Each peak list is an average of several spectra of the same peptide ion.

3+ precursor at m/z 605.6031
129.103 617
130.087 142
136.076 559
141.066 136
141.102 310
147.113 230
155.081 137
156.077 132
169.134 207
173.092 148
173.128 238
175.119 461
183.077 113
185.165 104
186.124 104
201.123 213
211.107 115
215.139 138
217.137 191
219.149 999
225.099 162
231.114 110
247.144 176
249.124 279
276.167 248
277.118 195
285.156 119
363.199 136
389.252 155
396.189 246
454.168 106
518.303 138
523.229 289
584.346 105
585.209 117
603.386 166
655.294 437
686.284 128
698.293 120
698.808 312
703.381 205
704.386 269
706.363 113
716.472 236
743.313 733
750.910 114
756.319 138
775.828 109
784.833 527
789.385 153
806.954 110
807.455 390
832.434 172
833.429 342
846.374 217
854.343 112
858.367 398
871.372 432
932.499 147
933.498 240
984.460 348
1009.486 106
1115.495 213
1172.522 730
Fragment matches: y(1) = 175.119 | y(2) = 276.167 | y(3) = 363.199 | y(4) = 523.229 | y(6) = 743.313 | y(7) = 871.372 | y(8) = 984.460 | y(9) = 1115.495 | y(10) = 1172.522 | y(11)++ = 655.294 | y(12)++ = 698.808 | y(13)++ = 756.319 | y(14)++ = 784.833 | y(15)++ = 858.367 | b(2) = 247.144 | y(7)-NH3 = 854.343 | y(14)-H2O++ = 775.828 | a(2) = 219.149 | int(SH) = 225.099 | imm. Y = 136.076
Shortlist:
* VFGN[Deamidated]SHGMLQGYC[Carbamidomethyl]STR | 99%
Mods: deamidation on N4 and carbamidomethylation on C13 | Elemental formula: C76H115N23O25S2 | Monoisotopic mass: 1813.7876 Da | Explained intensity: 48% | Cleavages seen: 14 of 15 | Protein: Metalloprotease PmbA (pmbA, P0AFK0) | Organism: Escherichia coli

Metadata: The analysed material came from Escherichia coli. The experiment used HCD for fragmentation.